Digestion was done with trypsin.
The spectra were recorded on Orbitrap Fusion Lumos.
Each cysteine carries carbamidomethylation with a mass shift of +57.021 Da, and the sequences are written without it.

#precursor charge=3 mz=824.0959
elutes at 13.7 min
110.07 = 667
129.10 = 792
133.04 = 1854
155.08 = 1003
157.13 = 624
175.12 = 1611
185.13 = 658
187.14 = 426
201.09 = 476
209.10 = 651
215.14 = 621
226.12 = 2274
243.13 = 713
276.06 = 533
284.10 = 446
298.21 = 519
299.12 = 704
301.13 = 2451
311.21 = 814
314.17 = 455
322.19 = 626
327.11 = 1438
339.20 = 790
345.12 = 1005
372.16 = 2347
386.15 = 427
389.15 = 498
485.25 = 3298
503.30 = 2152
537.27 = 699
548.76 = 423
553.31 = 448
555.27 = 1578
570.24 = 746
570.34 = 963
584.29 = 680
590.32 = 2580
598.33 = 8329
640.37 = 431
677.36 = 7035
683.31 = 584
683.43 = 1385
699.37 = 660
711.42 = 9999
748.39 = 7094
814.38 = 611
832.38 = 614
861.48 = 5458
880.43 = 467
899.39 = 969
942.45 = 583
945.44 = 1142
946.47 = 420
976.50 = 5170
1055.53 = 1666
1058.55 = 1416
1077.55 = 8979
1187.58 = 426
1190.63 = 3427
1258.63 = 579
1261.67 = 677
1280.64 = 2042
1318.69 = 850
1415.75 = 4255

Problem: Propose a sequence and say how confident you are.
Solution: YHALLIPSCPGALTDLASSGSLAR
Confidence: confident, 99%
Also possible: none found

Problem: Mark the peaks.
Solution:
imm(H)	110.07
imm(C(cam))	133.04
int. PG	155.08
int. AL-CO	157.13
y1	175.12
int. AL	185.13
int. LT-CO	187.14
int. HA	209.10
int. LT	215.14
int. PGA	226.12
int. ALL	298.21
b2	301.13
int. HAL	322.19
int. PSC-H2O	327.11
int. PGAL	339.20
int. PSC	345.12
b3	372.16
int. CPGA	386.15
b4	485.25
y5	503.30
int. PGALTD	555.27
int. PSCPGA	570.24
a5	570.34
y6	590.32
b5	598.33
y7	677.36
a6	683.43
y15-H2O++	699.37
b6	711.42
y8	748.39
y9	861.48
y18++	880.43
y10	976.50
b9	1055.53
y11	1077.55
y12	1190.63
y13	1261.67
b12	1280.64
y14	1318.69
y15	1415.75

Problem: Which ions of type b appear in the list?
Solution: b2, b3, b4, b5, b6, b9 and b12.

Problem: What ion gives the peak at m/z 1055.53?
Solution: m/z: 1055.53 | Ion: b9 | Description: the first 9 residues (YHALLIPSC), charge 1+

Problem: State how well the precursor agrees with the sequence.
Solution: A theoretical m/z of 824.0968 puts the error at -1.1 ppm.

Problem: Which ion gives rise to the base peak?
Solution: m/z 711.42 is identified as b6, representing the first 6 residues (YHALLI), charge 1+.